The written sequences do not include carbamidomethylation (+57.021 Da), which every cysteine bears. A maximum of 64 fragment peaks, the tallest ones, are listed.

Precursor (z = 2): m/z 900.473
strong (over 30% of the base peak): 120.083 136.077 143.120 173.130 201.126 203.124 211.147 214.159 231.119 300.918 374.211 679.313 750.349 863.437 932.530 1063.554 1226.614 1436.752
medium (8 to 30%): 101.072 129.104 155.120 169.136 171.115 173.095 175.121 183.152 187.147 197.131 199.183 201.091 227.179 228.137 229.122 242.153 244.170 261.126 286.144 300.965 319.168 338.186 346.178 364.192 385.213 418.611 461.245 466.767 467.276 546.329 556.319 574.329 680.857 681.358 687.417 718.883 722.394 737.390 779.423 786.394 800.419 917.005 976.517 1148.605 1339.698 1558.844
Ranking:
1. TVYPLYSLIAPDEYR (99%)
Elemental formula: C85H126N18O25; Explained intensity: 59%; Cleavages seen: 11 of 14; Protein: GH92 family glycosyl hydrolase (RAK27_10310, A0AAW9JQT4); Position in protein: 331-345; Neutral mass: 1798.931 Da
Interpreted peaks:
* 750.349 = y6
* 201.126 = b2
* 136.077 = imm. Y
* 1063.554 = y9
* 863.437 = y7
* 679.313 = y5
* 1436.752 = y12
* 173.130 = a2
* 211.147 = int. PL
* 1226.614 = y10
* 374.211 = int. YPL
* 800.419 = y13++
* 183.152 = int. PL-CO
* 718.883 = y12++
* 461.245 = b4
* 574.329 = b5
* 976.517 = y8
* 556.319 = b5-H2O
* 364.192 = b3
* 1339.698 = y11
* 199.183 = int. LI-CO
* 338.186 = y2
* 227.179 = int. LI
* 175.121 = y1
* 687.417 = int. PLYSLI
* 737.390 = b6
* 346.178 = b3-H2O
* 261.126 = int. YP

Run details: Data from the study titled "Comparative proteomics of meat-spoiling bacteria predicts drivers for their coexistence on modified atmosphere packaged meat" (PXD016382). Experimental condition: material: bacterial cells; medium: meat simulation medium; time: exponential growth phase. The digesting enzyme was trypsin. Spectra were recorded on Q Exactive HF-X using HCD fragmentation.